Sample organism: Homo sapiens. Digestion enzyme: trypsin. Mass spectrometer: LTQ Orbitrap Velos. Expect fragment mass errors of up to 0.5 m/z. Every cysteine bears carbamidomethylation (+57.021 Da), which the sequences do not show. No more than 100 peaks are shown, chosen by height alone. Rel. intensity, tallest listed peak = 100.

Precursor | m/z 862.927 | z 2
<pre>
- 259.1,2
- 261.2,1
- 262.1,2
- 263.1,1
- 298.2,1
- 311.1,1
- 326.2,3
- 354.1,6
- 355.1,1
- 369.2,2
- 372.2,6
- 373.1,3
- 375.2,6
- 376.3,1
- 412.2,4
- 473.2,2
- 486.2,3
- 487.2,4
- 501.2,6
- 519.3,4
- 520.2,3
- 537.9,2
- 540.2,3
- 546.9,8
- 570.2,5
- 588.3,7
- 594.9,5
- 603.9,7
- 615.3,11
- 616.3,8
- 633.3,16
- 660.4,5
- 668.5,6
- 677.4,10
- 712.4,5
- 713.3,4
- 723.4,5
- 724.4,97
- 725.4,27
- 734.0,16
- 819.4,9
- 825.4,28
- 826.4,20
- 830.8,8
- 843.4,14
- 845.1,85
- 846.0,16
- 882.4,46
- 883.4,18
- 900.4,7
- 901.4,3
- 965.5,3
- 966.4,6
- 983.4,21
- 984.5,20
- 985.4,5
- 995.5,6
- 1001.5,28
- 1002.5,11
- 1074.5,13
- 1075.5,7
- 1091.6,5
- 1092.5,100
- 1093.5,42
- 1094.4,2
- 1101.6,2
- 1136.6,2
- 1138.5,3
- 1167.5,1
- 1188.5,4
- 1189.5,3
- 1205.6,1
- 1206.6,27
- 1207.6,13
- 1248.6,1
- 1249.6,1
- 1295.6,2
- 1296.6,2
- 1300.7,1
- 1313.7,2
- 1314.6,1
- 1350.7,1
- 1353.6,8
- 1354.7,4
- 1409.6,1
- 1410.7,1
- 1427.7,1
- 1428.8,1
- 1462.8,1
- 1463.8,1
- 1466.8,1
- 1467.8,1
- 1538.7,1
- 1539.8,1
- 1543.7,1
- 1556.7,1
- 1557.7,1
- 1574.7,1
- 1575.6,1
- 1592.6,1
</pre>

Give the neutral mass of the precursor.
Mass (neutral) 1723.839 Da, computed as (m/z − 1.00728) × 2.

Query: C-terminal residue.
Lysine [K].

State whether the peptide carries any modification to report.
Yes. To report: oxidation on M14 and a SILAC label on K15.

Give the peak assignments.
412.2 [y3]; 540.2 [y4]; 724.4 [y6]; 825.4 [y7]; 882.4 [y8]; 995.5 [y9]; 1092.5 [y10]; 546.9 [y10(2+)]; 1206.6 [y11]; 603.9 [y11(2+)]; 1353.6 [y12]; 677.4 [y12(2+)]; 734.0 [y13(2+)]; 372.2 [b3]; 519.3 [b4]; 633.3 [b5]; 843.4 [b7]; 900.4 [b8]; 1001.5 [b9]; 1313.7 [b12]; 1427.7 [b13]; 1574.7 [b14]; 1074.5 [y10-18]; 1188.5 [y11-18]; 354.1 [b3-18]; 501.2 [b4-18]; 615.3 [b5-18]; 712.4 [b6-18]; 983.4 [b9-18]; 1295.6 [b12-18]; 355.1 [b3-18+i]; 725.4 [y6+i]; 901.4 [b8+i]; 1002.5 [b9+i]; 1093.5 [y10+i]; 1207.6 [y11+i]; 1314.6 [b12+i]; 1354.7 [y12+i]; 1428.8 [b13+i]; 1575.6 [b14+i]

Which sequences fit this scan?
1) EEIFNPLGTPSQNM[Oxidation]K[Label:2H(4)], confident